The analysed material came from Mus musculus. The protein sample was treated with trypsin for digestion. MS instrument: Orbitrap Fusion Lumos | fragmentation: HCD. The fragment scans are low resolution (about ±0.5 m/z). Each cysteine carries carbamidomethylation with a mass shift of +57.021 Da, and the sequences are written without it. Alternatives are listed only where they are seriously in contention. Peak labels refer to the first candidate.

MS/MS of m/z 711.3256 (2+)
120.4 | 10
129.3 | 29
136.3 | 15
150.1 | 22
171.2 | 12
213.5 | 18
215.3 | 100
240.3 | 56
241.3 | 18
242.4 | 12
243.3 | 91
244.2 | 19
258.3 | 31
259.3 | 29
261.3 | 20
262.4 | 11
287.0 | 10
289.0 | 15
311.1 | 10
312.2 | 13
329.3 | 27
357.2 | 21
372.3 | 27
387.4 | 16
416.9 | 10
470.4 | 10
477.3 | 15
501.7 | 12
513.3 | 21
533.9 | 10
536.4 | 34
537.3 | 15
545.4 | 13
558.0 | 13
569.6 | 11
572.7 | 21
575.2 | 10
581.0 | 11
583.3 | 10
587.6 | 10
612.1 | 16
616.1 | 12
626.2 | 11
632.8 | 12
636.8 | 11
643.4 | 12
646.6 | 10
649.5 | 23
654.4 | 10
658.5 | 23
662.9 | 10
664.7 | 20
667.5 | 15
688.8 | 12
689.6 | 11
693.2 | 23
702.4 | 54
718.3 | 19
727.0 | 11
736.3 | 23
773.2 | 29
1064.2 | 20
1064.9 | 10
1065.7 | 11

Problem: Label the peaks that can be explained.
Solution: 150.1 is y1, 215.3 is a2, 243.3 is b2, 261.3 is y2-H2O, 372.3 is b3, 536.4 is y4, 537.3 is y4 isotope, 649.5 is y5, 702.4 is prec-H2O++, 736.3 is y6

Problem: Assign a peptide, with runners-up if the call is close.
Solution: LEEEGQSLKEEM
Estimated confidence: firm, 99%

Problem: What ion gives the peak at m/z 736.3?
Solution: Peak at m/z 736.3, assigned y6: the last 6 residues (SLKEEM), charge 1+.